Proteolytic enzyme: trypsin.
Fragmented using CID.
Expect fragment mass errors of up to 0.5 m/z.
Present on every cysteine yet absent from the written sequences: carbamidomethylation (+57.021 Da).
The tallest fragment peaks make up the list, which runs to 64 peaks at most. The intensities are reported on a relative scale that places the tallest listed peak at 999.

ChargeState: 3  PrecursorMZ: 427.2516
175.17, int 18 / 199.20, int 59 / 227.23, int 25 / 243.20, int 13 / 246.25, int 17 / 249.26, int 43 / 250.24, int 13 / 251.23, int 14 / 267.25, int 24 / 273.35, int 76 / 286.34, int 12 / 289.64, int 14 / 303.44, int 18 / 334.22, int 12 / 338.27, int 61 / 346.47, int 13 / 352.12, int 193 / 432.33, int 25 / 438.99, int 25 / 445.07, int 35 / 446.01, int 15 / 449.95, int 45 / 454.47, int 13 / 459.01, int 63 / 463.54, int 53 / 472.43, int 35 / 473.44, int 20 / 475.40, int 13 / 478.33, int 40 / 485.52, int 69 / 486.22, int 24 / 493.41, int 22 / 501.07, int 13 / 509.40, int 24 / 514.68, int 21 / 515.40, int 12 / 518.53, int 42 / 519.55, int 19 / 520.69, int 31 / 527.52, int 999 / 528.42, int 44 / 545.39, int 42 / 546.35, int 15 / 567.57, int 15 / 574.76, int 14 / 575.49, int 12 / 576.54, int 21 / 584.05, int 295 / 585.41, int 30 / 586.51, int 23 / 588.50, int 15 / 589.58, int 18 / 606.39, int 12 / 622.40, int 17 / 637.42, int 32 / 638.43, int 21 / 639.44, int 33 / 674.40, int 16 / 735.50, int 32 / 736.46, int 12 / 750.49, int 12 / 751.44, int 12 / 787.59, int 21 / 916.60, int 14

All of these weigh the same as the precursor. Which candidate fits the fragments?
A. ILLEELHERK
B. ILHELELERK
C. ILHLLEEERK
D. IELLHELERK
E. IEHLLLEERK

B, i.e. ILHELELERK.

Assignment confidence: 0.99
What each peak is: 432.33 is y3+; 545.39 is y4+; 273.35 is y4++; 787.59 is y6+; 459.01 is y7++; 527.52 is y8++; 352.12 is y8+++; 584.05 is y9++; 227.23 is b2+; 493.41 is b4+; 735.50 is b6+; 199.20 is a2+; 546.35 is y4+ 13C; 736.46 is b6+ 13C